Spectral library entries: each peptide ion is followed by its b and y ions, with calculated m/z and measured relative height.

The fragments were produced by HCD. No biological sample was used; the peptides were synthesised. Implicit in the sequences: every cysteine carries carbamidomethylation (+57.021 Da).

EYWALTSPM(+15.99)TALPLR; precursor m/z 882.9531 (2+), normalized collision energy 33
175.119	60	y1+
293.113	49	b2+
385.256	81	y3+
457.760	17	y8++
479.193	56	b3+
498.340	27	y4+
550.230	61	b4+
569.377	25	y5+
663.314	15	b5+
670.425	8	y6+
914.513	70	y8+
1001.545	59	y9+
1102.593	100	y10+
1215.677	36	y11+
1286.714	23	y12+

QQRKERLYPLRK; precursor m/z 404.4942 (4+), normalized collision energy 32
147.113	20	y1+
257.179	21	y4++
303.214	30	y2+
416.298	59	y3+
453.617	20	y10+++
490.288	17	b11+++
496.304	45	y11+++
513.351	100	y4+
537.825	23	y8++
601.872	9	y9++
656.878	10	b10++
676.414	10	y5+

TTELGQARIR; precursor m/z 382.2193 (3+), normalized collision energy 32
175.119	17	y1+
203.103	18	b2+
258.174	2	y4++
288.203	4	y2+
350.714	32	y6++
407.256	74	y7++
471.778	100	y8++
522.301	47	y9++
700.421	6	y6+